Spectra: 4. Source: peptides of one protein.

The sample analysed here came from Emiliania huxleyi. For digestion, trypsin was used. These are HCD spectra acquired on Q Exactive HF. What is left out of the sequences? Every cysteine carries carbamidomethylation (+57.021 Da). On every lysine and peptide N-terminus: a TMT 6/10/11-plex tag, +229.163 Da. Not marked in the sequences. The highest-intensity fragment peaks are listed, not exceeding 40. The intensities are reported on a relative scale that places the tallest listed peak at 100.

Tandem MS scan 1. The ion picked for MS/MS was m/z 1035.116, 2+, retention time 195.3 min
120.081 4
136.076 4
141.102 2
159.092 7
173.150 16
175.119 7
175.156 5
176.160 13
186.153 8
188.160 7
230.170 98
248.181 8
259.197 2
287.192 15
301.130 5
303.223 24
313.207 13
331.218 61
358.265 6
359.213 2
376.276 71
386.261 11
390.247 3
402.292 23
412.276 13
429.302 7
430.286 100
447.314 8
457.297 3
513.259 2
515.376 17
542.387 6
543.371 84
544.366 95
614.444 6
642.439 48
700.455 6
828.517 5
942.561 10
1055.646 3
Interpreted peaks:
mz,ion
376.276,y1+ +K
447.314,y2+ +A
544.366,y3+ +P
700.455,y5+ +GV
331.218,b1+ +T
430.286,b2+ +V
543.371,b3+ +I
642.439,b4+ +V
828.517,b5+ +W
942.561,b6+ +N
1055.646,b7+ +L
358.265,y1-H2O+
429.302,y2-H2O+
412.276,b2-H2O+
303.223,a1+
402.292,a2+
515.376,a3+
614.444,a4+
301.130,internal WN
159.092,immonium W
230.170,whole tag
Peptide call: TVIVWNLAGGEGVPAK (prob. 0.99)

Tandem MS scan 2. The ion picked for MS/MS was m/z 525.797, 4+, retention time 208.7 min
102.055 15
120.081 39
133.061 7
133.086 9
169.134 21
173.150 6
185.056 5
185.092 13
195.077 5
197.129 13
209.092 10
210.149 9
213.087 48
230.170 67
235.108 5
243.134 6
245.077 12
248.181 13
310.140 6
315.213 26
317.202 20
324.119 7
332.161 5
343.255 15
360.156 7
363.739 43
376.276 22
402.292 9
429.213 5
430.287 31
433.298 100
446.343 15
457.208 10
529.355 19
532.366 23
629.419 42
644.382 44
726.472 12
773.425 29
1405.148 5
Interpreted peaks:
mz,ion
376.276,y1+ +K
433.298,y2+ +G
532.366,y3+ +V
629.419,y4+ +P
315.213,y4++
726.472,y5+ +P
363.739,y5++
317.202,b1+ +S
430.287,b2+ +I
529.355,b3+ +V
644.382,b4+ +D
773.425,b5+ +E
402.292,a2+
169.134,internal PV-CO
185.092,internal PD-CO
197.129,internal PV
213.087,internal PD
243.134,internal EL
245.077,internal DE
360.156,internal PDF
457.208,internal PDFP
102.055,immonium E
120.081,immonium F
230.170,whole tag
Peptide call: SIVDELEPDFPPVGK (prob. 0.99)

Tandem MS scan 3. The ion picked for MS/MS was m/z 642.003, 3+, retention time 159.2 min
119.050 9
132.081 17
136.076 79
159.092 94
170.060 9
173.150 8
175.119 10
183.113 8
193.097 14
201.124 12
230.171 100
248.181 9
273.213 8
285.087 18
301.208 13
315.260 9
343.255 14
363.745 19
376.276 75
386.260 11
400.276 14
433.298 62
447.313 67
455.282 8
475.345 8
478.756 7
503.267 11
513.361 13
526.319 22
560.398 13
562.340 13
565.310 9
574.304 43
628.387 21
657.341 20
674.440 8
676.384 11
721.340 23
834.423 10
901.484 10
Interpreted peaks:
mz,ion
376.276,y1+ +K
433.298,y2+ +G
562.340,y3+ +E
676.384,y4+ +N
503.267,b3+ +DGT
574.304,b4+ +A
721.340,b5+ +M[+15.9949]
834.423,b6+ +L
657.341,b5-CH4SO+
159.092,immonium W
230.171,whole tag
Peptide call: DGTAM[+15.9949]LWDLNEGK (prob. 0.99)

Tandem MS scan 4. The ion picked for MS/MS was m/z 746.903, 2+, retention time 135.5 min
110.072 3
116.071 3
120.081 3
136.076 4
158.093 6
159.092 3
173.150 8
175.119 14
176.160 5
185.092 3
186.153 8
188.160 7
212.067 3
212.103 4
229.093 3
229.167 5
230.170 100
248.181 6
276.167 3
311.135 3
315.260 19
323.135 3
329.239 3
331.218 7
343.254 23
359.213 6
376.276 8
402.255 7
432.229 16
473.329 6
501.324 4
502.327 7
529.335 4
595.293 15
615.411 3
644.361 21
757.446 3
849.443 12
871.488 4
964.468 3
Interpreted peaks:
mz,ion
175.119,y1+ +R
276.167,y2+ +T
849.443,y8+
964.468,y9+ +D
343.254,b1+ +L
529.335,b2+ +W
644.361,b3+ +D
757.446,b4+ +L
871.488,b5+ +N
158.093,y1-NH3+
315.260,a1+
159.092,immonium W
230.170,whole tag
Peptide call: LWDLNTGSTTR (prob. 0.99)

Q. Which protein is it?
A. Receptor of activated protein kinase C (EHUX00137_LOCUS44267, R1BX73).

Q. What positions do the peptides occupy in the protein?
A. TVIVWNLAGGEGVPAK (39-54), LWDLNTGSTTR (86-96), DGTAMLWDLNEGK (210-222), SIVDELEPDFPPVGK (262-276).

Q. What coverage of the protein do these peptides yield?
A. 55/313 residues (18%).